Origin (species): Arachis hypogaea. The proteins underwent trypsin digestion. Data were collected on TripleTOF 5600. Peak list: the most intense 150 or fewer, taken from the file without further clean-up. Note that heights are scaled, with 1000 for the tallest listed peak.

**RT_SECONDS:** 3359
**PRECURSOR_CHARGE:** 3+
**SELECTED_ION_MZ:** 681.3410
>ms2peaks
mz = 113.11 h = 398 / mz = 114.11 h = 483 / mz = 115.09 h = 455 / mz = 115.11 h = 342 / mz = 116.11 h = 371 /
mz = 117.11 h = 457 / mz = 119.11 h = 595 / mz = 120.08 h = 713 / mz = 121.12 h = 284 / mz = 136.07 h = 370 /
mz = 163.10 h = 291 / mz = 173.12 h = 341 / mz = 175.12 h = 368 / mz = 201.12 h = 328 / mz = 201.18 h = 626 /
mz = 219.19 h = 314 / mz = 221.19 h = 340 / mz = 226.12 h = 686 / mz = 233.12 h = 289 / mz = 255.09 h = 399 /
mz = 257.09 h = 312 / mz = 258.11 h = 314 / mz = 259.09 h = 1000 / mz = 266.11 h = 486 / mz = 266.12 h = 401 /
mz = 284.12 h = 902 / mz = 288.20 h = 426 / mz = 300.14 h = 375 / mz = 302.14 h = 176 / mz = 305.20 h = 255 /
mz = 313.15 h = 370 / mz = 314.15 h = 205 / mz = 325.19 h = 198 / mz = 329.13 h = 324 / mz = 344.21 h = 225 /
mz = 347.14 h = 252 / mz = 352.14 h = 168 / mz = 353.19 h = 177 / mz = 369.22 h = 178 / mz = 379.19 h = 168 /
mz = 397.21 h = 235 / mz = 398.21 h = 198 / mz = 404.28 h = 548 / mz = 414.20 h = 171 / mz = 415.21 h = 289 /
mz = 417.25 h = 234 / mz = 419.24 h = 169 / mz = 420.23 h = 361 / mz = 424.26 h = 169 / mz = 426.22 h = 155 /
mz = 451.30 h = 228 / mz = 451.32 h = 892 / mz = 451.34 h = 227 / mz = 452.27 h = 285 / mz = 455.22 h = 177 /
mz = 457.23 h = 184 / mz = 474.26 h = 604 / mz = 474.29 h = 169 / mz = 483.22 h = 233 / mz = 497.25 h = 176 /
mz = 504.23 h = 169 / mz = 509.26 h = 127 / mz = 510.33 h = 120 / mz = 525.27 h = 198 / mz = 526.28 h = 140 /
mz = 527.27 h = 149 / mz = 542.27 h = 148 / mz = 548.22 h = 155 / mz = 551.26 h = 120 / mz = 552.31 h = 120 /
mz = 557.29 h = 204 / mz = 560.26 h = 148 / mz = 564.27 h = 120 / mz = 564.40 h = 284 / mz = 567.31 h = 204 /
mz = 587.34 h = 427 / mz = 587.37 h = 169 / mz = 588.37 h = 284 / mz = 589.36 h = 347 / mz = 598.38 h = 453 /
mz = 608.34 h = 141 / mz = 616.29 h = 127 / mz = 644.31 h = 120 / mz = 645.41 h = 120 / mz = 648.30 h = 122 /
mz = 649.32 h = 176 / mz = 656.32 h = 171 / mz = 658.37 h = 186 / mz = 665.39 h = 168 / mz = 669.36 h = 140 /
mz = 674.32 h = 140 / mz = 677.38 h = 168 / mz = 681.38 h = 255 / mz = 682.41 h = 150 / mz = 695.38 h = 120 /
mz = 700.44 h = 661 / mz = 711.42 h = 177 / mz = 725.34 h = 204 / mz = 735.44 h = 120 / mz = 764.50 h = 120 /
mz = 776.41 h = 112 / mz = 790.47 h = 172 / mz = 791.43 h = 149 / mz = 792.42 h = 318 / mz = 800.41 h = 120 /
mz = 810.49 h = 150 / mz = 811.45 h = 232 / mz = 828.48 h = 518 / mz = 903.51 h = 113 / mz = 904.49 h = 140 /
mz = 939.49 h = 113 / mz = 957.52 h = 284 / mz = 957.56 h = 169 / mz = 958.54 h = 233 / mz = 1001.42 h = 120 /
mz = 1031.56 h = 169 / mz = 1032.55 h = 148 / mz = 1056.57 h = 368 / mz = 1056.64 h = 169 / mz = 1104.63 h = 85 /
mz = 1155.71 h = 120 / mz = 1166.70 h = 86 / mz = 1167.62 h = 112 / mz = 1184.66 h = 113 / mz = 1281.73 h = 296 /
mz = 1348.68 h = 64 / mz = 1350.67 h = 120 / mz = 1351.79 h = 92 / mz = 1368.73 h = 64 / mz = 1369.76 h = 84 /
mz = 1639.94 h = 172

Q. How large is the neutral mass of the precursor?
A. 2041.001 Da, i.e. (m/z − 1.00728) × 3.

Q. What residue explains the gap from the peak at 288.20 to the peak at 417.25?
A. The residue matching the gap of 129.05 is glutamate (E), residue mass 129.04.

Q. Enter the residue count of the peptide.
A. 18 residues.

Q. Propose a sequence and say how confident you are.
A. [+42.0106]-ATSLQMSPQVEQILGEIR
ID confidence: 0.99

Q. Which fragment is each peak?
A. y1 = 175.12, y2 = 288.20, y3 = 417.25, y4 = 474.26, y5 = 587.34, y6 = 700.44, y7 = 828.48, y8 = 957.52, y10 = 1184.66, y11 = 1281.73, y12 = 1368.73, b3 = 302.14, b4 = 415.21, b6 = 674.32, y4-17 = 457.23, y7-18 = 810.49, y10-17 = 1167.62, b3-18 = 284.12, b4-18 = 397.21, b5-18 = 525.27, b6-18 = 656.32, reporter ion = 113.11, reporter ion = 114.11, reporter ion = 115.11, reporter ion = 116.11, reporter ion = 117.11, reporter ion = 119.11

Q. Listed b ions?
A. b3, b4 and b6.

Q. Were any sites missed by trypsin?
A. Count: 0.